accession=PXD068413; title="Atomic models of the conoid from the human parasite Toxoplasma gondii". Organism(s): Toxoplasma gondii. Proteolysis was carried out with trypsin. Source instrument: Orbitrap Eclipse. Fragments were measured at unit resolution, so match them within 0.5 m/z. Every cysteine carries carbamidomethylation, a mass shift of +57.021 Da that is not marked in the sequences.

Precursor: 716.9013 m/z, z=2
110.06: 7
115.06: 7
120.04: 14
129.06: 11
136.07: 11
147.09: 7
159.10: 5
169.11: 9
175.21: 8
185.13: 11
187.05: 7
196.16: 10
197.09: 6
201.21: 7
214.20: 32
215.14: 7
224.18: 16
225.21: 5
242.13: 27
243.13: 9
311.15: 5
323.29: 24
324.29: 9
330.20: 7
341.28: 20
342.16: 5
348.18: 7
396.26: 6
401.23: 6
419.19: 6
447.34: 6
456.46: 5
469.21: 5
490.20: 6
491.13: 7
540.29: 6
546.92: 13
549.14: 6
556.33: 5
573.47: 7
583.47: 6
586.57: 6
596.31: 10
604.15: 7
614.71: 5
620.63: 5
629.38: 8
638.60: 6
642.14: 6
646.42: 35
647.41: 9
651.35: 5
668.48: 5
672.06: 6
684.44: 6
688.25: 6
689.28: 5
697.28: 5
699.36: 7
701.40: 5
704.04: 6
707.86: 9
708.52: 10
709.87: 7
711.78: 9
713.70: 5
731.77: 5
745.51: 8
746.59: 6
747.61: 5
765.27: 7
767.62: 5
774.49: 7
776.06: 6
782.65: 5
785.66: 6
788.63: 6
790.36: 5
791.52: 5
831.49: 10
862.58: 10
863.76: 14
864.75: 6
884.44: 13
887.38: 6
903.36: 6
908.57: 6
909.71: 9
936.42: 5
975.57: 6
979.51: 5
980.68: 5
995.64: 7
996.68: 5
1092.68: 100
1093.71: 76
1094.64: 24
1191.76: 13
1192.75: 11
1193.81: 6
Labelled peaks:
y1 +R: 175.21
y6: 646.42
y7 +V: 745.51
y8 +Y: 908.57
y9 +S: 995.64
y10 +P: 1092.68
y10++: 546.92
y11 +V: 1191.76
y11++: 596.31
b2 +QI: 242.13
b3 +V: 341.28
b8: 884.44
y6-NH3: 629.38
b2-H2O: 224.18
b3-H2O: 323.29
b9-H2O: 979.51
a2: 214.20
precursor-H2O++: 707.86
imm. F: 120.04
imm. Y: 136.07
y6 M+1: 647.41
y9 M+1: 996.68
y10 M+1: 1093.71
y11 M+1: 1192.75
Sequences that fit:
1. QIVPSYVPLGGFR [0.99]
Molecular formula: C68H105N17O17
Theoretical neutral mass: 1431.7874 Da
Precursor error: +0.4 ppm
Bond coverage: 8 of 12
Organism: Toxoplasma gondii